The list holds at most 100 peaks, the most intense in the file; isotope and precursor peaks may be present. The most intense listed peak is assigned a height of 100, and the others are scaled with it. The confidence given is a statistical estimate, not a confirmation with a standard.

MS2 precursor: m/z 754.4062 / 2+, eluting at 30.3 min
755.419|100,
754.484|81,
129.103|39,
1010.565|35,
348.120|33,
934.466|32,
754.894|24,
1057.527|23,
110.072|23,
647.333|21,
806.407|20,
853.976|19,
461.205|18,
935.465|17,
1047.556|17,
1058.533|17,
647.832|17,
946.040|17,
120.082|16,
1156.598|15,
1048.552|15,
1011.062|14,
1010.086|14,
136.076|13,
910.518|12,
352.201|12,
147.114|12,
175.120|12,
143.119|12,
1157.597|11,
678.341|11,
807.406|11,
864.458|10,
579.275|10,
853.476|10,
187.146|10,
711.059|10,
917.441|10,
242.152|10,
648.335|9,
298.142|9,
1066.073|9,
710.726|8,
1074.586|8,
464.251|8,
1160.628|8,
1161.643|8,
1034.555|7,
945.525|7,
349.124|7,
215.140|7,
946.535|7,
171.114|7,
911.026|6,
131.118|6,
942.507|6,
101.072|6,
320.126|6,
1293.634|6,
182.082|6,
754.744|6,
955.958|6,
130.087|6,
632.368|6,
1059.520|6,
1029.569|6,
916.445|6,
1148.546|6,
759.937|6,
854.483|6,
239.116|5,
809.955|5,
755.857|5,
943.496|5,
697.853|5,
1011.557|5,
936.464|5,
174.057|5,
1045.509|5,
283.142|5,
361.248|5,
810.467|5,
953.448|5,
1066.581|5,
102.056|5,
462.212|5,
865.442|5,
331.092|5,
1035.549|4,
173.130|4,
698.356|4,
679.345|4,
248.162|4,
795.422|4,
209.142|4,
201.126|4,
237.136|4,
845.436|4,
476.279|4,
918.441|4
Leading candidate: ITHVDFYGVDLTK - 90%
PTMs: none
Chemical formula: C70H106N16O21
Mass error: +17.2 ppm
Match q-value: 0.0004
Neutral mass: 1506.798 Da
Order taken from the database: G8-V9
What each peak is:
110.07,Imm-H
120.08,Imm-F
129.10,y1-H2O
130.09,y1-NH3
136.08,Imm-Y
147.11,y1
187.15,a2
215.14,b2
248.16,y2
352.20,b3
361.25,y3
476.28,y4
632.37,y6
647.33,y11 2+
647.83,y11 2+ isotope
648.34,y11 2+ 2nd isotope
697.85,y12 2+
698.36,y12 2+ isotope
795.42,y7
942.51,y8
1057.53,y9
1058.53,y9 isotope
1156.60,y10
1157.60,y10 isotope

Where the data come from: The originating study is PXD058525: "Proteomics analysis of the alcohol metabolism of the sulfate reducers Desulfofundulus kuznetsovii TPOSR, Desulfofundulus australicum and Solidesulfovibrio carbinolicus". The digest was prepared with trypsin. Acquired on Orbitrap Exploris 480 with HCD.